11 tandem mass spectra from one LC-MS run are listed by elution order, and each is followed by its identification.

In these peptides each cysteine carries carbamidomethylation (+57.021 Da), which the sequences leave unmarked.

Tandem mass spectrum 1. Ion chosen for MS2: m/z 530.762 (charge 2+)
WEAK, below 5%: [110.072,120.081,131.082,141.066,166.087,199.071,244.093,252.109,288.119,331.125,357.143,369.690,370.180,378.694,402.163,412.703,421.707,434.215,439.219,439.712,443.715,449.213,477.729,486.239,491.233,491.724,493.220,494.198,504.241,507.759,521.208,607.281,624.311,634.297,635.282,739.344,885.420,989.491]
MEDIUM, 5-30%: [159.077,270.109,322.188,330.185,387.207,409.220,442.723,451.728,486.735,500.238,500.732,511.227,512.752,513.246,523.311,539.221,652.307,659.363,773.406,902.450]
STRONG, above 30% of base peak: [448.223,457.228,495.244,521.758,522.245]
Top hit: ASENHLSRF 0.99
PTMs: none
Observed mass: 1059.509 Da
Peak identities: 522.245 (precursor-17(2+)), 521.758 (precursor-18(2+)), 495.244 (y8(2+)), 448.223 (b8(2+)), 409.220 (y3), 387.207 (y6(2+)), 451.728 (y7(2+)), 659.363 (y5), 539.221 (b5), 442.723 (y7-18(2+)), 773.406 (y6), 652.307 (b6), 511.227 (a5), 330.185 (y5(2+)), 902.450 (y7), 159.077 (b2), 486.735 (y8-17(2+)), 322.188 (y2), 439.712 (b8-17(2+)), 486.239 (y8-18(2+)), 131.082 (a2), 378.694 (y6-17(2+)), 739.344 (b7), 439.219 (b8-18(2+)), 624.311 (a6), 402.163 (b4), 244.093 (int EN), 288.119 (b3), 141.066 (b2-18), 331.125 (int SEN), 521.208 (b5-18), 110.072 (immonium H), 635.282 (b6-17), 885.420 (y7-17), 252.109 (int NH), 634.297 (b6-18), 166.087 (y1), 120.081 (immonium F)

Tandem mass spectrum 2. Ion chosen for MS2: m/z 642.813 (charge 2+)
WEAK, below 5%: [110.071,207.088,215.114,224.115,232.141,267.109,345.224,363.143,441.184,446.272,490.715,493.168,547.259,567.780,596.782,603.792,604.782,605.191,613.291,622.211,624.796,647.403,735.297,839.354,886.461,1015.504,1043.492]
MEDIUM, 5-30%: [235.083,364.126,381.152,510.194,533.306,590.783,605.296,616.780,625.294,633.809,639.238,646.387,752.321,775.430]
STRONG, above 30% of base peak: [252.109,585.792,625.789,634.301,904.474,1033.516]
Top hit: NHEEEISTLRG 0.99
PTMs: none
Observed mass: 1283.611 Da
Peak identities: 634.301 (precursor-17(2+)), 1033.516 (y9), 252.109 (b2), 585.792 (y10(2+)), 904.474 (y8), 381.152 (b3), 235.083 (b2-17), 633.809 (precursor-18(2+)), 533.306 (y5), 775.430 (y7), 646.387 (y6), 639.238 (b5), 510.194 (b4), 752.321 (b6), 605.296 (b10(2+)), 364.126 (b3-17), 224.115 (a2), 1015.504 (y9-18), 622.211 (b5-17), 363.143 (b3-18), 493.168 (b4-17), 446.272 (y4), 232.141 (y2), 110.071 (immonium H), 596.782 (b10-17(2+)), 345.224 (y3), 886.461 (y8-18), 839.354 (b7), 735.297 (b6-17), 267.109 (int HE), 215.114 (y2-17)

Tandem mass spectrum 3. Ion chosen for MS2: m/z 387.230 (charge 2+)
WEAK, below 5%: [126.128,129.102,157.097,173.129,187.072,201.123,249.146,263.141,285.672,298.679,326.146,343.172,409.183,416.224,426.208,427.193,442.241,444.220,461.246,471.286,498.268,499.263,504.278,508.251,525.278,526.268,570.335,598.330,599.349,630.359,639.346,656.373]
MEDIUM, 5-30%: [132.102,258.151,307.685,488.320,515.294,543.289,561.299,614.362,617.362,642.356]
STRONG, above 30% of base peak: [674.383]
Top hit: VGERTVL 0.99
PTMs: none
Observed mass: 772.445 Da
Peak identities: 674.383 (y6), 543.289 (b5), 515.294 (a5), 617.362 (y5), 614.362 (a6), 132.102 (y1), 642.356 (b6), 488.320 (y4), 343.172 (int GER), 157.097 (b2), 656.373 (y6-18), 442.241 (b4), 444.220 (int GERT), 525.278 (b5-18), 129.102 (a2), 526.268 (b5-17), 599.349 (y5-18), 201.123 (int TV), 173.129 (int TV-28), 263.141 (b5-18(2+)), 187.072 (int GE)

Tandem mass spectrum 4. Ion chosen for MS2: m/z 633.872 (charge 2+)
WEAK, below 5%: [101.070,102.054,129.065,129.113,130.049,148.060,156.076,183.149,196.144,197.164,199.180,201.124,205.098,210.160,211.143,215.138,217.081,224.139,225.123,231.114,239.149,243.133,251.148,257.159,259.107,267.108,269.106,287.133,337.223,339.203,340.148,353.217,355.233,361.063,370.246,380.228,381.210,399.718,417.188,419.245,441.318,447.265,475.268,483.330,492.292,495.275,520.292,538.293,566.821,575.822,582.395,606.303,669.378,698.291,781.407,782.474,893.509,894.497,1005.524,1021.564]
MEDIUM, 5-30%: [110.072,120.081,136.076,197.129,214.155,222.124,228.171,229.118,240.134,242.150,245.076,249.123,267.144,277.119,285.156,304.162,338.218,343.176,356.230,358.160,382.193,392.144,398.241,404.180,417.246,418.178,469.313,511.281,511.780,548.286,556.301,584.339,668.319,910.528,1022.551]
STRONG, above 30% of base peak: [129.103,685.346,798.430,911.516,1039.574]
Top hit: VKQIIHMLRE 0.99
PTMs: none
Observed mass: 1265.729 Da
Peak identities: 1039.574 (y8), 798.430 (y6), 685.346 (y5), 911.516 (y7), 356.230 (b3), 228.171 (b2), 548.286 (y4), 511.780 (y8-17(2+)), 110.072 (immonium H), 511.281 (y8-18(2+)), 1022.551 (y8-17), 584.339 (y9(2+)), 343.176 (y5(2+)), 214.155 (int QI-28), 668.319 (y5-17), 417.246 (y3), 242.150 (int QI), 469.313 (b4), 382.193 (int IHM), 304.162 (y2), 338.218 (b3-18), 370.246 (int KQI), 269.106 (int HM), 781.407 (y6-17), 520.292 (y8(2+)), 399.718 (y6(2+)), 251.148 (int IH), 1021.564 (y8-18), 129.113 (immonium R), 538.293 (int HMLR), 483.330 (int KQII), 102.054 (immonium E), 211.143 (b2-17), 575.822 (y9-17(2+)), 495.275 (int IIHM), 210.160 (b2-18), 148.060 (y1), 339.203 (b3-17), 287.133 (y2-17), 257.159 (int KQ), 130.049 (y1-18), 355.233 (int QII), 492.292 (int QIIH), 101.070 (immonium Q), 582.395 (b5), 893.509 (y7-18), 441.318 (a4)

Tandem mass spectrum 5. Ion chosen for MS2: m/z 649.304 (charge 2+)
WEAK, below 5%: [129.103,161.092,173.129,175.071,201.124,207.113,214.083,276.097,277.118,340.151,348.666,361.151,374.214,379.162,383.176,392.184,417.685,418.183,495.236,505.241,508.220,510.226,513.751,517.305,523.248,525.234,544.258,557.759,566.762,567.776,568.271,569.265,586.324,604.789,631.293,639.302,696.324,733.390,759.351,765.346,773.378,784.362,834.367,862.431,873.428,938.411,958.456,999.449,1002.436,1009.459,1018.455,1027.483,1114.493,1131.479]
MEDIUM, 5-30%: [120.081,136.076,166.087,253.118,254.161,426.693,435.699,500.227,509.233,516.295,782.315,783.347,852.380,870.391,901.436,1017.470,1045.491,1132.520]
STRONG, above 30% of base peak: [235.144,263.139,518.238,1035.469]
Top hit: YVPRPCQGSSF 0.99
PTMs: only the fixed ones
Observed mass: 1296.593 Da
Peak identities: 1035.469 (y9), 235.144 (a2), 518.238 (y9(2+)), 263.139 (b2), 136.076 (immonium Y), 253.118 (y2), 166.087 (y1), 1045.491 (b9), 782.315 (y7), 254.161 (int PR), 516.295 (b4), 120.081 (immonium F), 509.233 (y9-18(2+)), 1132.520 (b10), 901.436 (b7), 958.456 (b8), 696.324 (int PRPCQG), 557.759 (b10-18(2+)), 639.302 (int PRPCQ), 938.411 (y8), 523.248 (b9(2+)), 340.151 (y3), 773.378 (b6), 567.776 (y10(2+)), 566.762 (b10(2+)), 525.234 (y5), 175.071 (int SS), 379.162 (y4-18), 1027.483 (b9-18)

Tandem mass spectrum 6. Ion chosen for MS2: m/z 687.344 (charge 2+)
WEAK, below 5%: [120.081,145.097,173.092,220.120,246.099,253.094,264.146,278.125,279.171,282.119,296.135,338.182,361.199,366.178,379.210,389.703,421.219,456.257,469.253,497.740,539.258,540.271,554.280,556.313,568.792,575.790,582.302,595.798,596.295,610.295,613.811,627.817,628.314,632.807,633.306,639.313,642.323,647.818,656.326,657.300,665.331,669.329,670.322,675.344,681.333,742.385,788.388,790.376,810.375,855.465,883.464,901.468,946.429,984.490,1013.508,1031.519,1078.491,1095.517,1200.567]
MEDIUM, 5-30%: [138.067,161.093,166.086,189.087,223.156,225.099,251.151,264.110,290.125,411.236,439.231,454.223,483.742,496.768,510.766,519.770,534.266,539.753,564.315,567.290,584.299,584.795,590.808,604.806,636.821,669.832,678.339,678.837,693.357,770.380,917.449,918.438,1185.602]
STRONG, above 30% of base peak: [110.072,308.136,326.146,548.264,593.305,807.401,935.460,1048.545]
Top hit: TSHLQNERELF 0.99
PTMs: none
Observed mass: 1372.673 Da
Peak identities: 593.305 (y9(2+)), 935.460 (y7), 326.146 (b3), 1048.545 (y8), 110.072 (immonium H), 548.264 (b9(2+)), 308.136 (b3-18), 807.401 (y6), 604.806 (b10(2+)), 251.151 (int HL), 439.231 (b4), 918.438 (y7-17), 223.156 (int HL-28), 636.821 (y10(2+)), 678.837 (precursor-17(2+)), 564.315 (y4), 225.099 (int SH), 678.339 (precursor-18(2+)), 411.236 (a4), 693.357 (y5), 917.449 (y7-18), 584.795 (y9-17(2+)), 1185.602 (y9), 567.290 (b5), 483.742 (b8(2+)), 166.086 (y1), 539.753 (b9-17(2+)), 584.299 (y9-18(2+)), 161.093 (a2), 189.087 (b2), 120.081 (immonium F), 596.295 (b10-17(2+)), 338.182 (int SHL), 539.258 (b9-18(2+)), 1095.517 (b9), 628.314 (y10-17(2+)), 279.171 (y2), 790.376 (y6-17), 1078.491 (b9-17), 379.210 (int HLQ), 1031.519 (y8-17), 627.817 (y10-18(2+)), 595.798 (b10-18(2+)), 421.219 (b4-18), 681.333 (b6), 810.375 (b7), 675.344 (y5-18)

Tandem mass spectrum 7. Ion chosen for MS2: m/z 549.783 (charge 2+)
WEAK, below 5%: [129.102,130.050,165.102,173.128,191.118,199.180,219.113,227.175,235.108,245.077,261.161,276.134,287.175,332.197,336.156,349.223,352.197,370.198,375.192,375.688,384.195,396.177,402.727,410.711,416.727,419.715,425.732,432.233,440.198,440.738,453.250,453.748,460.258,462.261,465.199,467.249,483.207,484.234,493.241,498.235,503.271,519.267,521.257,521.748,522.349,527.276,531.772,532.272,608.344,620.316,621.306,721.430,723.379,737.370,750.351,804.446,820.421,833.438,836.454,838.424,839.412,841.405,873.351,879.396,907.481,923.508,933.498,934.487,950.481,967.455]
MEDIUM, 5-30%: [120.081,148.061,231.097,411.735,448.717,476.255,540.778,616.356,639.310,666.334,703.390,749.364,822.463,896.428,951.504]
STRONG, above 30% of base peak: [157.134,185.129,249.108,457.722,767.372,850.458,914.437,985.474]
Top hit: LAFQRSFTE 0.99
PTMs: none
Observed mass: 1097.551 Da
Peak identities: 914.437 (y7), 185.129 (b2), 457.722 (y7(2+)), 249.108 (y2), 767.372 (y6), 157.134 (a2), 985.474 (y8), 850.458 (b7), 148.061 (y1), 120.081 (immonium F), 639.310 (y5), 951.504 (b8), 540.778 (precursor-18(2+)), 448.717 (y7-18(2+)), 476.255 (b8(2+)), 703.390 (b6), 616.356 (b5), 231.097 (y2-18), 822.463 (a7), 896.428 (y7-18), 749.364 (y6-18), 467.249 (b8-18(2+)), 332.197 (b3), 276.134 (int FQ), 493.241 (y8(2+)), 130.050 (y1-18), 967.455 (y8-18), 425.732 (b7(2+)), 933.498 (b8-18), 432.233 (int FQR), 465.199 (y4-18), 396.177 (y3), 484.234 (y8-18(2+)), 934.487 (b8-17), 460.258 (b4), 235.108 (int SF), 191.118 (int AF-28), 833.438 (b7-17), 483.207 (y4), 219.113 (int AF), 352.197 (b6(2+)), 416.727 (b7-18(2+)), 503.271 (int AFQR), 519.267 (int FQRS), 923.508 (a8), 336.156 (int SFT)

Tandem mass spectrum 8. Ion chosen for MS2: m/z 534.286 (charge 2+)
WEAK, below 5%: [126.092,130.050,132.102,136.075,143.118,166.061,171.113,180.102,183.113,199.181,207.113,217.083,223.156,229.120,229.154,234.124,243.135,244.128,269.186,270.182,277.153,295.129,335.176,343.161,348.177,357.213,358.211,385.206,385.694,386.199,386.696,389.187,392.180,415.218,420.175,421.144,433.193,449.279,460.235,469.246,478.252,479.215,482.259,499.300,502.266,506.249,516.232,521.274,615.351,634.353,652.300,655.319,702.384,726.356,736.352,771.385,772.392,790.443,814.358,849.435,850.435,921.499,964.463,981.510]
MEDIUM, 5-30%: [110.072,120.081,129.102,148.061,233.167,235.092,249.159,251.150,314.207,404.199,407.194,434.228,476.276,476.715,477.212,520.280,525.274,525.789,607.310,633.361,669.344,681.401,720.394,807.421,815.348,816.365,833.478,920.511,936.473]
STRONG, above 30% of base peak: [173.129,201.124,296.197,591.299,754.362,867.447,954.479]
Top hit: ISIYDKLSE 0.99
PTMs: none
Observed mass: 1066.557 Da
Peak identities: 754.362 (y6), 954.479 (y8), 867.447 (y7), 201.124 (b2), 173.129 (a2), 591.299 (y5), 296.197 (b3-18), 434.228 (y7(2+)), 720.394 (b6), 148.061 (y1), 235.092 (y2), 520.280 (int IYDK), 833.478 (b7), 476.276 (y4), 249.159 (int IY-28), 314.207 (b3), 407.194 (int YDK), 920.511 (b8), 936.473 (y8-18), 183.113 (b2-18), 244.128 (int DK), 136.075 (immonium Y), 702.384 (b6-18), 277.153 (int IY), 736.352 (y6-18), 217.083 (y2-18), 479.215 (int SIYD), 130.050 (y1-18), 357.213 (int DKL), 849.435 (y7-18), 348.177 (y3), 392.180 (int IYD)

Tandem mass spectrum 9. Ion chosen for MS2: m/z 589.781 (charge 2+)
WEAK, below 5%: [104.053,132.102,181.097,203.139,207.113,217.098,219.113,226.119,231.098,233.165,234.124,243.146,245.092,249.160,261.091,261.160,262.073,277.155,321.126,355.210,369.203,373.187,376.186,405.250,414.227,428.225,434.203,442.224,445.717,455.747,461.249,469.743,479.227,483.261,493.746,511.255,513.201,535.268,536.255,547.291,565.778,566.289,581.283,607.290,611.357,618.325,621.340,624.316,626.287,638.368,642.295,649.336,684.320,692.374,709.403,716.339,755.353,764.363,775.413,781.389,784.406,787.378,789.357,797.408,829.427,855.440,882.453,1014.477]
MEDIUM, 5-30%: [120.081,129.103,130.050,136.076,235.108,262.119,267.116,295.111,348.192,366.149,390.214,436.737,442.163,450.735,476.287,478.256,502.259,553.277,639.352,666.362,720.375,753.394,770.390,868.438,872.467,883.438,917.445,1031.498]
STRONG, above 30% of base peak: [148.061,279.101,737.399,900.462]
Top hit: FNKYLAYME 0.98
PTMs: none
Observed mass: 1177.547 Da
Peak identities: 279.101 (y2), 148.061 (y1), 900.462 (b7), 737.399 (b6), 136.076 (immonium Y), 120.081 (immonium F), 295.111 (int YM), 1031.498 (b8), 666.362 (b5), 267.116 (int YM-28), 917.445 (y7), 883.438 (b7-17), 442.163 (y3), 553.277 (b4), 262.119 (b2), 235.108 (int AY), 130.050 (y1-18), 348.192 (int YLA), 390.214 (b3), 450.735 (b7(2+)), 872.467 (a7), 720.375 (b6-17), 476.287 (int KYLA), 366.149 (int AYM), 513.201 (y4), 511.255 (int YLAY), 261.091 (y2-18), 245.092 (b2-17), 277.155 (int YL), 649.336 (b5-17), 104.053 (immonium M), 1014.477 (b8-17), 535.268 (b4-18), 373.187 (b3-17), 207.113 (int AY-28), 882.453 (b7-18), 243.146 (int NK), 638.368 (a5), 536.255 (b4-17), 709.403 (a6), 249.160 (int YL-28), 234.124 (a2), 442.224 (b7-17(2+)), 789.357 (y6), 405.250 (int KYL), 626.287 (y5), 369.203 (b6(2+))

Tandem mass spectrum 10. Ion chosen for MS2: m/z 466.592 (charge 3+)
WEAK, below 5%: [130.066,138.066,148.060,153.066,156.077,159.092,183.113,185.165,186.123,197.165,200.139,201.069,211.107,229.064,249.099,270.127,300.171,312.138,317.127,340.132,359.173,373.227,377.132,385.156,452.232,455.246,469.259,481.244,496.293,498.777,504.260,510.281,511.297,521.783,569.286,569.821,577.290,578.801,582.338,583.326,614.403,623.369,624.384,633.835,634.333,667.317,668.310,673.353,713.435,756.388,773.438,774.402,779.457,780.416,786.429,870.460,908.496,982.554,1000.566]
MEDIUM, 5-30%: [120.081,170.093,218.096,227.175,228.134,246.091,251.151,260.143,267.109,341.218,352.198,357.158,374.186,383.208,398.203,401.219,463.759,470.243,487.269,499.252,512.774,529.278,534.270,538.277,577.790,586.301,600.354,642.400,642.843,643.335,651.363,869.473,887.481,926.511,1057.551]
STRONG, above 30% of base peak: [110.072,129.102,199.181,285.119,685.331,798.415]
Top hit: LLNMKLWTIHE 0.99
PTMs: none
Observed mass: 1396.754 Da
Peak identities: 285.119 (y2), 199.181 (a2), 110.072 (immonium H), 685.331 (y5), 798.415 (y6), 586.301 (y9(2+)), 499.252 (y4), 926.511 (y7), 228.134 (int LN), 218.096 (int NM-28), 463.759 (y7(2+)), 642.843 (y10(2+)), 227.175 (b2), 487.269 (int LNMK), 398.203 (y3), 260.143 (int MK), 529.278 (y8(2+)), 577.790 (y9-17(2+)), 267.109 (y2-18), 246.091 (int NM), 600.354 (b5), 383.208 (int LWT-18), 401.219 (int LWT), 341.218 (b3), 538.277 (int WTIH), 1057.551 (y8), 251.151 (int IH), 352.198 (int TIH), 374.186 (int NMK), 148.060 (y1), 1000.566 (b8), 159.092 (immonium W), 667.317 (y5-18), 634.333 (y10-17(2+)), 300.171 (int LW), 577.290 (y9-18(2+)), 359.173 (int LNM), 200.139 (int LN-28), 373.227 (int MKL), 455.246 (y7-17(2+)), 582.338 (b5-18), 481.244 (y4-18), 982.554 (b8-18), 633.835 (y10-18(2+)), 713.435 (b6), 583.326 (b5-17), 908.496 (y7-18)

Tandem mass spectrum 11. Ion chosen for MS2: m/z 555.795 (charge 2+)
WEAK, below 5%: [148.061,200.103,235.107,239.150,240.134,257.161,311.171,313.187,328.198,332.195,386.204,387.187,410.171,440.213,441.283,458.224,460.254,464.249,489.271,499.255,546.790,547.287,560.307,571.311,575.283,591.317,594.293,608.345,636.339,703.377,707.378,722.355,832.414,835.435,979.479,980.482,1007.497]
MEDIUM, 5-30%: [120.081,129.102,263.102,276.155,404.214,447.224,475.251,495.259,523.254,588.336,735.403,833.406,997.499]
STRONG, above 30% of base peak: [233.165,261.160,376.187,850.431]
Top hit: LFDFLAQKE 0.99
PTMs: none
Observed mass: 1109.575 Da
Peak identities: 850.431 (y7), 233.165 (a2), 261.160 (b2), 376.187 (b3), 997.499 (y8), 475.251 (y4), 735.403 (y6), 588.336 (y5), 120.081 (immonium F), 276.155 (y2), 404.214 (y3), 495.259 (a4), 523.254 (b4), 447.224 (int DFLA), 263.102 (int FD), 833.406 (y7-17), 148.061 (y1), 387.187 (y3-17), 636.339 (b5), 257.161 (int QK), 410.171 (int FDF), 608.345 (a5), 386.204 (y3-18), 328.198 (int AQK), 832.414 (y7-18), 707.378 (b6), 499.255 (y8(2+)), 835.435 (b7), 235.107 (int FD-28), 547.287 (precursor-17(2+)), 200.103 (int AQ), 546.790 (precursor-18(2+)), 313.187 (int LAQ), 460.254 (int FLAQ), 441.283 (int LAQK), 571.311 (y5-17), 458.224 (y4-17), 332.195 (int FLA)

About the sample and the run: Conditions of this sample: run type: standard. Fragmentation method: HCD. The sample consists of synthetic peptides.